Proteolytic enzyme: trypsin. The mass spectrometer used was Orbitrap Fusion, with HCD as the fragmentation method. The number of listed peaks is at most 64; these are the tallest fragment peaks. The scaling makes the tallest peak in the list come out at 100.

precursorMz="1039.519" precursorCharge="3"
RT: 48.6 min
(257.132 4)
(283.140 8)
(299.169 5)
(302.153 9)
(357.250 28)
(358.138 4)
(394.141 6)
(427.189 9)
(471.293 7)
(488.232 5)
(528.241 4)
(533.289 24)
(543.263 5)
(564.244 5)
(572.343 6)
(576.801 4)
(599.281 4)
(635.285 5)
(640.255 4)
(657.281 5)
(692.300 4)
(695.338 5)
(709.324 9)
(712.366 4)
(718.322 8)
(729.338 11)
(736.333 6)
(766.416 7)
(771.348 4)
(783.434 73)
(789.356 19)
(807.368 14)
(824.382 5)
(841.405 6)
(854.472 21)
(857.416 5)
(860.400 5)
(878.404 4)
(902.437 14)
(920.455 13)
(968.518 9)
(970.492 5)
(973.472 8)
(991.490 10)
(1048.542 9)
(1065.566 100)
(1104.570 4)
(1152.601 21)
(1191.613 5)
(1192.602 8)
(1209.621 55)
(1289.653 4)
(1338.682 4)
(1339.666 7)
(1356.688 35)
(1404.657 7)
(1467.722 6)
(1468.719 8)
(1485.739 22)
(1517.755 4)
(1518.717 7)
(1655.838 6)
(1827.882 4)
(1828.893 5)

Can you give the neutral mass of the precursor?
The neutral mass is 3115.535 Da, from (m/z − 1.00728) × 3.

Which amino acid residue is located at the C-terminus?
The residue is lysine (K).

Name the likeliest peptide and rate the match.
GLMFDATAIAINAGDGLEFGSPNAPNTNPLK
Match probability: 99%
Other contenders: none in contention

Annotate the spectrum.
* 1065.566 = y10+
* 783.434 = y7+
* 1209.621 = y12+
* 1356.688 = y13+
* 357.250 = y3+
* 533.289 = y10++
* 1485.739 = y14+
* 854.472 = y8+
* 1152.601 = y11+
* 789.356 = b8-H2O+
* 807.368 = b8+
* 902.437 = b9-H2O+
* 920.455 = b9+
* 991.490 = b10+
* 968.518 = y9+
* 1048.542 = y10-NH3+
* 302.153 = b3+
* 283.140 = internal-PNA
* 1192.602 = y12-NH3+
* 973.472 = b10-H2O+
* 718.322 = b7-H2O+
* 1468.719 = y14-NH3+
* 471.293 = y4+
* 1339.666 = y13-NH3+
* 766.416 = y7-NH3+
* 1518.717 = b16+
* 394.141 = internal-MFD
* 736.333 = b7+
* 1467.722 = y14-H2O+
* 1655.838 = y16+
* 572.343 = y5+
* 564.244 = b5+
* 1191.613 = y12-H2O+
* 1828.893 = y18+ iso1
* 635.285 = b6+
* 299.169 = internal-AIN
* 1338.682 = y13-H2O+
* 1827.882 = y18+
* 576.801 = y11++
* 1289.653 = b13+
* 1104.570 = b11+
* 358.138 = internal-NAGD

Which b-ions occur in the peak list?
b3, b5, b6, b7, b8, b9, b10, b11, b13 and b16.

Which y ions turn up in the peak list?
y3, y4, y5, y7, y8, y9, y10, y11, y12, y13, y14, y16 and y18.